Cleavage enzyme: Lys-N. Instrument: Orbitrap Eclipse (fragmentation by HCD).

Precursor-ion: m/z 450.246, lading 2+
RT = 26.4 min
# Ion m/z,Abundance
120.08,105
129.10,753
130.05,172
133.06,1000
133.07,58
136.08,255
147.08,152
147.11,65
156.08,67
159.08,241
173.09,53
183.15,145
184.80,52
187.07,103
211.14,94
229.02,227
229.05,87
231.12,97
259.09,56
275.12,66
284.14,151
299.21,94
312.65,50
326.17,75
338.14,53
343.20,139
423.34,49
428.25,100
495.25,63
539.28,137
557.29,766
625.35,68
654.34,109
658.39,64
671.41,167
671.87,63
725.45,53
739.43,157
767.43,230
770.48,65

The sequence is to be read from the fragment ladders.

For the precursor at m/z 450.246 in charge state 2+, the neutral mass is 898.477 Da.

b series read N-terminus first; origin at a proton (1.007):
b? 299.21: +298.20 = a gap of unknown composition
b? 428.25: +129.04 = E
b? 557.29: +129.04 = E
b? 654.34: +97.05 = P
b? 767.43: +113.09 = L/I
Delta (MH+ - H2O - last b): 114.04 = N

Sequence with mass gaps: (298.20 Da)EEPLN. L stands for leucine or isoleucine, which have the same mass.

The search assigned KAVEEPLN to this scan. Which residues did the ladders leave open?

298.20 Da is KAV, whose residues add up to 298.200.
Whole peptide: calculated 898.476 Da, measured 898.477.

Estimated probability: 99%
Marked peaks: [(133.06, "y1"), (183.15, "int(PL-CO)"), (211.14, "int(PL)"), (259.09, "int(EE)"), (299.21, "b3"), (326.17, "y3-NH3"), (343.20, "y3"), (428.25, "b4"), (539.28, "b5-H2O"), (557.29, "b5"), (654.34, "b6"), (739.43, "a7"), (767.43, "b7")]